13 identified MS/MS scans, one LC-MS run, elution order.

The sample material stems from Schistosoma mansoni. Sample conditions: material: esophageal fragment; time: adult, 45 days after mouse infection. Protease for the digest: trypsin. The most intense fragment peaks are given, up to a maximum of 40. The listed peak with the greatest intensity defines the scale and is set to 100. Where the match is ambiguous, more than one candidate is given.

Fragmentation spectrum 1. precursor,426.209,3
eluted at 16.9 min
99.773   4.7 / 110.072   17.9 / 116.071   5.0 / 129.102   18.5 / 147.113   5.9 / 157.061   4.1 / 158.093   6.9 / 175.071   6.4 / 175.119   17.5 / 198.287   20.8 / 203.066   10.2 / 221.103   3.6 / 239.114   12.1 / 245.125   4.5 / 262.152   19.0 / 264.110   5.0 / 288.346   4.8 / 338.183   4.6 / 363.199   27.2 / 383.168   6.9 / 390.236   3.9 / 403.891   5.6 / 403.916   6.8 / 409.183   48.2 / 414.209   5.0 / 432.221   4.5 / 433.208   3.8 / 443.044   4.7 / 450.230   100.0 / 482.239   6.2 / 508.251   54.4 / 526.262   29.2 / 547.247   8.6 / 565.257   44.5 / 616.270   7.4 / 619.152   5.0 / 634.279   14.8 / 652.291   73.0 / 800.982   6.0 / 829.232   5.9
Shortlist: {"STHTVVSDSTSR": "almost certain, 99%"}
Measured neutral mass: 1275.605 Da
Explained peaks:
- 110.072: immonium H
- 158.093: y1-NH3
- 175.071: int SD-CO
- 175.119: y1
- 203.066: int SD
- 221.103: int TH-H2O
- 239.114: int TH
- 245.125: y2-NH3
- 262.152: y2
- 338.183: int HTV
- 363.199: y3
- 409.183: b4-H2O
- 432.221: y4-H2O
- 433.208: y4-NH3
- 450.230: y4
- 508.251: b5-H2O
- 526.262: b5
- 547.247: y5-H2O
- 565.257: y5
- 634.279: y6-H2O
- 652.291: y6

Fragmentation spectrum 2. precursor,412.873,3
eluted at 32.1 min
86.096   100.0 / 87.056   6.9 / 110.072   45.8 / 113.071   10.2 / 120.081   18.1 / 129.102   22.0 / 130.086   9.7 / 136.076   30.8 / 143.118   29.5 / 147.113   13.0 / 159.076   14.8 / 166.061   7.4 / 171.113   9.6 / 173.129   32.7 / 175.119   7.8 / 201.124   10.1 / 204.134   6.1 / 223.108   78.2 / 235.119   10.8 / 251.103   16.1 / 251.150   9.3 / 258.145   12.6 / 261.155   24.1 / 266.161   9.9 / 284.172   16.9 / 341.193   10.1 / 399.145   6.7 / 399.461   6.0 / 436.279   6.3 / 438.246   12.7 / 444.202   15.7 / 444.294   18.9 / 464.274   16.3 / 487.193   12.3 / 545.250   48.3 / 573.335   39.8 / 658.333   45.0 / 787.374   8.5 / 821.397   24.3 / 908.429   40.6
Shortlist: {"ASGLSYITC(cam)HK": "almost certain, 99%"}
Measured neutral mass: 1235.597 Da
Explained peaks:
- 86.096: immonium L/I
- 110.072: immonium H
- 129.102: y1-H2O
- 130.086: y1-NH3
- 136.076: immonium Y
- 143.118: int GL-CO
- 147.113: y1
- 159.076: b2
- 171.113: int GL
- 173.129: int LS-CO
- 201.124: int LS
- 223.108: int SY-CO
- 251.103: int SY
- 258.145: int SGL
- 266.161: y2-H2O
- 284.172: y2
- 399.145: int TC(cam)H
- 444.202: y3
- 545.250: y4
- 658.333: y5
- 821.397: y6
- 908.429: y7

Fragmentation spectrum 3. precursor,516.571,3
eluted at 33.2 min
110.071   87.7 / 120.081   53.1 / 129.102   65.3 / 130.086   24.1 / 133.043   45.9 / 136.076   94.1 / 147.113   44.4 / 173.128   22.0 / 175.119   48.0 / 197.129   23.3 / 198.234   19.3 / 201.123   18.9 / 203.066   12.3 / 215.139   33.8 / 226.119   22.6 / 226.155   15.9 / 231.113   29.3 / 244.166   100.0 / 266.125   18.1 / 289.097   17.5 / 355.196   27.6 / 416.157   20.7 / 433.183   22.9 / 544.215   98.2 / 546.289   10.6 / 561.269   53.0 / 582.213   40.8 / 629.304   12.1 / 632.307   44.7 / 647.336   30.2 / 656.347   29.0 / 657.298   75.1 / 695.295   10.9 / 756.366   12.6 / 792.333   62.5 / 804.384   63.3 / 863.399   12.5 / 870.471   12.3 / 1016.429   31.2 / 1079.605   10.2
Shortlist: {"YDHQIVC(cam)AGMEPK": "almost certain, 99%"}
Measured neutral mass: 1546.691 Da
Explained peaks:
- 110.071: immonium H
- 129.102: y1-H2O
- 130.086: y1-NH3
- 133.043: immonium C(cam)
- 136.076: immonium Y
- 147.113: y1
- 226.155: y2-H2O
- 244.166: y2
- 266.125: int HQ
- 289.097: int C(cam)AG
- 355.196: y3-H2O
- 416.157: b3
- 544.215: b4
- 561.269: y5
- 629.304: a5
- 632.307: y6
- 657.298: b5
- 756.366: b6
- 792.333: y7

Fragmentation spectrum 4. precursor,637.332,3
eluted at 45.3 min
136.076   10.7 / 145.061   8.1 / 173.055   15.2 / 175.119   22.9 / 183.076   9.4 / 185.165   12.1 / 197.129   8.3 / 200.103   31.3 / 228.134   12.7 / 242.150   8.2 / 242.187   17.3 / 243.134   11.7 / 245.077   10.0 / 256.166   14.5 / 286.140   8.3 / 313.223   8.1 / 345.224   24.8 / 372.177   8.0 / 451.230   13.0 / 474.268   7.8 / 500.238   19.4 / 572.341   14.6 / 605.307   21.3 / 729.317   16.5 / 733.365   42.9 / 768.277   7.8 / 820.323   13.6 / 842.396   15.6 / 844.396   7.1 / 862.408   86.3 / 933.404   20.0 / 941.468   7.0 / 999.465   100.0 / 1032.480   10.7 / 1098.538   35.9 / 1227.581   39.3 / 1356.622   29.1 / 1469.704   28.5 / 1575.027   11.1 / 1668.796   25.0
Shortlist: {"LKAQLEEVHEQMEGLR": "almost certain, 99%"}
Measured neutral mass: 1908.974 Da
Explained peaks:
- 175.119: y1
- 200.103: int AQ
- 242.150: int QL
- 242.187: b2
- 243.134: int LE
- 313.223: b3
- 345.224: y3
- 372.177: int LEE
- 474.268: y4
- 500.238: y8²⁺
- 605.307: y5
- 733.365: y6
- 844.396: y7-H2O
- 862.408: y7
- 999.465: y8
- 1098.538: y9
- 1227.581: y10
- 1356.622: y11
- 1469.704: y12
- 1668.796: y14

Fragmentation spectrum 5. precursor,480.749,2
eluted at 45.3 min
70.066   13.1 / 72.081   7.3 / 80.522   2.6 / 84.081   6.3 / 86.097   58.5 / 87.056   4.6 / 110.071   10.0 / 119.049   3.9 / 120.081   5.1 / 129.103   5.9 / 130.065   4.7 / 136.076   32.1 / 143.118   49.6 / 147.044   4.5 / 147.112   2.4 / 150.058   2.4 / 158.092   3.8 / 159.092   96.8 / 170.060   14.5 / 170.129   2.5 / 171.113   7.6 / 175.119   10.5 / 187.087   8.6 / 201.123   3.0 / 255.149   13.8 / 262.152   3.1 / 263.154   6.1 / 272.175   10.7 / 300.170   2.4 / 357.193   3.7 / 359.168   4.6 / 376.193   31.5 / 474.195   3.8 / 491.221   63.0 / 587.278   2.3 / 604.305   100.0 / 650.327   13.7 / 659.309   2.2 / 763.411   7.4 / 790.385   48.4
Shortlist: {"GLWLDNSR": "almost certain, 99%"}
Measured neutral mass: 959.483 Da
Explained peaks:
- 86.097: immonium L/I
- 87.056: immonium N
- 143.118: a2
- 158.092: y1-NH3
- 159.092: immonium W
- 171.113: b2
- 175.119: y1
- 262.152: y2
- 272.175: int LW-CO
- 300.170: int LW
- 357.193: b3
- 359.168: y3-NH3
- 376.193: y3
- 474.195: y4-NH3
- 491.221: y4
- 587.278: y5-NH3
- 604.305: y5
- 790.385: y6

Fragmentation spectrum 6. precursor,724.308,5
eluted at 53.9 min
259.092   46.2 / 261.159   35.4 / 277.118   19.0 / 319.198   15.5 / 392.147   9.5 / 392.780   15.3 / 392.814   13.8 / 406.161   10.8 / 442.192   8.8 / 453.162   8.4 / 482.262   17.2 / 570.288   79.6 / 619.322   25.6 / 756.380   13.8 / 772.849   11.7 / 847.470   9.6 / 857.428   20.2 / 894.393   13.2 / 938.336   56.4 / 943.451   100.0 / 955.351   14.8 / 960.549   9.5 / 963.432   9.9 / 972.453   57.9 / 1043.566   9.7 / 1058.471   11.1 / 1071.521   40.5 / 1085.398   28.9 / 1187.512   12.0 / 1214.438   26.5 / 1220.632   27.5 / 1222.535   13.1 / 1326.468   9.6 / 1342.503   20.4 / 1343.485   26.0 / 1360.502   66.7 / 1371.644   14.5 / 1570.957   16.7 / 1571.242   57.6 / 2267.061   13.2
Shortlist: {"QMADHNEEFEEVLEEEDGDGGWVDTHHYATK": "highly likely, 90%"}
Measured neutral mass: 3616.504 Da
Explained peaks:
- 259.092: int EE
- 277.118: int EF
- 319.198: y3
- 406.161: int EEF
- 482.262: y4
- 619.322: y5
- 756.380: y6
- 857.428: y7
- 894.393: y16²⁺
- 938.336: b8-NH3
- 955.351: b8
- 972.453: y8
- 1071.521: y9
- 1085.398: b9-NH3
- 1214.438: b10-NH3
- 1342.503: b11-H2O
- 1343.485: b11-NH3
- 1360.502: b11
- 1371.644: y12

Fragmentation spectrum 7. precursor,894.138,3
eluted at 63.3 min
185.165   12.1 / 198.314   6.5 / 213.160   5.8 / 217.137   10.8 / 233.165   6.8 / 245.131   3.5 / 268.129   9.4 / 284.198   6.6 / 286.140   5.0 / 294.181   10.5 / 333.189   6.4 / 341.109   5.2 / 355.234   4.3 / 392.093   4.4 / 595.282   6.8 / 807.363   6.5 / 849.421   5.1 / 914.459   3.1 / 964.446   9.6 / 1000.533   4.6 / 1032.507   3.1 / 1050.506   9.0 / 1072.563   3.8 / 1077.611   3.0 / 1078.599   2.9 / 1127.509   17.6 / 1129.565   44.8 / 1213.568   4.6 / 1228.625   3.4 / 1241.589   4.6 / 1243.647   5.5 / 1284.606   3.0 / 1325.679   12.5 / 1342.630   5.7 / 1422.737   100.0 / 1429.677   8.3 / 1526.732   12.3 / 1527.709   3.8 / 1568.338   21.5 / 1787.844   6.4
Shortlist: {"LVENDAYAGLIVPPVPPKPDFDASR": "highly likely, 90%"}
Measured neutral mass: 2679.392 Da
Explained peaks:
- 185.165: a2
- 213.160: b2
- 284.198: int GLI
- 294.181: int VPP
- 333.189: y3
- 355.234: int AGLI
- 595.282: y5
- 807.363: y7
- 1032.507: y9
- 1129.565: y10
- 1228.625: y11
- 1325.679: y12
- 1422.737: y13

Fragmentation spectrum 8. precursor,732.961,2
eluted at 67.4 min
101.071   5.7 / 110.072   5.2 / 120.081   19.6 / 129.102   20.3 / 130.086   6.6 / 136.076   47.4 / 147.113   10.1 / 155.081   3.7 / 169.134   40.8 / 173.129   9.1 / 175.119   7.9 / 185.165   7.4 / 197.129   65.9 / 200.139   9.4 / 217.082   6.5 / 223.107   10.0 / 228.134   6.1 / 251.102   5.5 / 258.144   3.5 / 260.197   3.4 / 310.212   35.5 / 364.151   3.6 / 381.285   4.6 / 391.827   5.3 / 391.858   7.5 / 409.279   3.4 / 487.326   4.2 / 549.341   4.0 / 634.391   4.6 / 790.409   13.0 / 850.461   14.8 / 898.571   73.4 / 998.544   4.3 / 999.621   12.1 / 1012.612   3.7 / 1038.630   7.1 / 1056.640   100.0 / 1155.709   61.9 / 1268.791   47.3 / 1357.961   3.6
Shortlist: {"PVLVGTPSLILISR": "highly likely, 90%"}
Measured neutral mass: 1463.907 Da
Explained peaks:
- 169.134: a2
- 175.119: y1
- 197.129: b2
- 258.144: int VGT
- 310.212: b3
- 381.285: a4
- 409.279: b4
- 549.341: b6-H2O
- 898.571: y8
- 999.621: y9
- 1038.630: y10-H2O
- 1056.640: y10
- 1155.709: y11
- 1268.791: y12

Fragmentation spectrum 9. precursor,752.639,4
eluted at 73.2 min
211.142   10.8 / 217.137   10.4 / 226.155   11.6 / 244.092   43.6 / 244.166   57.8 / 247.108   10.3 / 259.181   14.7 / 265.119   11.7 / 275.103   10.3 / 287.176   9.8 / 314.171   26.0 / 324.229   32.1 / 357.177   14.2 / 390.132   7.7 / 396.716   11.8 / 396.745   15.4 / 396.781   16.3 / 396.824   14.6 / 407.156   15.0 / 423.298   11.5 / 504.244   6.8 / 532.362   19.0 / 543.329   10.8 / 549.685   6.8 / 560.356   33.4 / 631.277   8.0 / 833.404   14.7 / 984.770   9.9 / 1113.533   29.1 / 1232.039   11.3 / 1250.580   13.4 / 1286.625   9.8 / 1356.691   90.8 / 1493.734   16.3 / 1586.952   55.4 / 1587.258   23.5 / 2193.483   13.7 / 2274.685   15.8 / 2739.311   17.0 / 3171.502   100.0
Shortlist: {"ALEYDQLMQPLLVHPISESYHWLPK": "highly likely, 90%"}
Measured neutral mass: 3006.527 Da
Explained peaks:
- 226.155: y2-H2O
- 244.166: y2
- 314.171: b3
- 324.229: int PLL
- 357.177: int DQL
- 407.156: int YDQ
- 423.298: int PLLV
- 543.329: y4
- 560.356: int PLLVH
- 833.404: b7
- 1356.691: y11

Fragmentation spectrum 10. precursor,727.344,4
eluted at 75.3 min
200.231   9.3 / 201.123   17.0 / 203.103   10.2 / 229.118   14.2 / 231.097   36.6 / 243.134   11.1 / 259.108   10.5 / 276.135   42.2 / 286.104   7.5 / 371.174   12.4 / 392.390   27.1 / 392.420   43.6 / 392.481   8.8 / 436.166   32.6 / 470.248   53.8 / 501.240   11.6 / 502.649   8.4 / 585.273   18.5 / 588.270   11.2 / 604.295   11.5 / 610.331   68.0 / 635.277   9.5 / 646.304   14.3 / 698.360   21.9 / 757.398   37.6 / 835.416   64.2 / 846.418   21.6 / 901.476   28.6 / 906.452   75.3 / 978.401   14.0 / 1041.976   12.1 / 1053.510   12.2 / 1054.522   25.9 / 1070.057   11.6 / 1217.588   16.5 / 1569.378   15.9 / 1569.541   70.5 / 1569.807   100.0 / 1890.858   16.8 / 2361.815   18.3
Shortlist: {"FQC(cam)PLC(cam)NGLTEVAAEYFAHLDHTGR": "highly likely, 90%"}
Measured neutral mass: 2905.347 Da
Explained peaks:
- 259.108: b2-NH3
- 276.135: b2
- 371.174: int C(cam)PL
- 436.166: b3
- 470.248: y4
- 585.273: y5
- 646.304: b5
- 698.360: y6
- 835.416: y7
- 906.452: y8
- 1053.510: y9

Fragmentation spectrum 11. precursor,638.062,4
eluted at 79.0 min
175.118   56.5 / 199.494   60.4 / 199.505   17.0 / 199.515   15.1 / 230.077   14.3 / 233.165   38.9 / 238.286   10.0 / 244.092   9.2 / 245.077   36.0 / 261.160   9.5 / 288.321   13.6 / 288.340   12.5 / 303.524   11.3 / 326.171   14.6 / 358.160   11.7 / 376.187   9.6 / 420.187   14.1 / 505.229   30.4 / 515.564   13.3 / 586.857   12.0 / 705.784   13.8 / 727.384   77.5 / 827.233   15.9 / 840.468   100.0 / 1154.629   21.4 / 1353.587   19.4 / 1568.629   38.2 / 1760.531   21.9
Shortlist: {"FLDEIQDSFDNASNLLSNTLHR": "highly likely, 90%"}
Measured neutral mass: 2548.219 Da
Explained peaks:
- 175.118: y1
- 230.077: int DN
- 233.165: a2
- 244.092: int QD
- 245.077: int DE
- 261.160: b2
- 358.160: int LDE
- 376.187: b3
- 505.229: b4
- 727.384: y6
- 840.468: y7
- 1154.629: y10

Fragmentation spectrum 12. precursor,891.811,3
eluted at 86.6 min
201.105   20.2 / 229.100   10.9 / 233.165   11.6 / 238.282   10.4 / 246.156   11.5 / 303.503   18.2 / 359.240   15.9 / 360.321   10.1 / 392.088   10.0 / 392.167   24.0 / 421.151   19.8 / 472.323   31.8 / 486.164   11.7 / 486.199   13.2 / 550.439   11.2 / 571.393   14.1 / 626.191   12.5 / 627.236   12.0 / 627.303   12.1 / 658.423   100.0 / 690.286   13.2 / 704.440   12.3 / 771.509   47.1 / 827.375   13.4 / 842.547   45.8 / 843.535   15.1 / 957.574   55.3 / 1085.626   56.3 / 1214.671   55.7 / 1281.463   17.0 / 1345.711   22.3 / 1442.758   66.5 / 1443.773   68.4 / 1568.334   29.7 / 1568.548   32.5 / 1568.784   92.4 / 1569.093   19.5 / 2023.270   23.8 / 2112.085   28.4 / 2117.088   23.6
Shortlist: {"ASNTLASLATITSPMEQDALSVLIAR": "highly likely, 90%"}
Measured neutral mass: 2672.411 Da
Explained peaks:
- 201.105: int PM-CO
- 229.100: int PM
- 246.156: y2
- 359.240: y3
- 472.323: y4
- 486.199: int PMEQ
- 571.393: y5
- 627.303: b7-H2O
- 658.423: y6
- 771.509: y7
- 842.547: y8
- 957.574: y9
- 1085.626: y10
- 1214.671: y11
- 1345.711: y12
- 1442.758: y13
- 1443.773: y13 13C

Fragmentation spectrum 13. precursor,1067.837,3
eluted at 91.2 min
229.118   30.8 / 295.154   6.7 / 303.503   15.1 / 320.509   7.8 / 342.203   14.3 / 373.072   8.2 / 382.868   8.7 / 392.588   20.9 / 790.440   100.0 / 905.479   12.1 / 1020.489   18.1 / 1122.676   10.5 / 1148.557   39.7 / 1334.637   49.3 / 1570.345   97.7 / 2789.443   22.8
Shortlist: {"EVIFPLMSYTEEDAELWQDDPIEYIR": "highly likely, 90%"}
Measured neutral mass: 3200.489 Da
Explained peaks:
- 229.118: b2
- 342.203: b3
- 790.440: y6
- 905.479: y7
- 1020.489: y8
- 1148.557: y9
- 1334.637: y10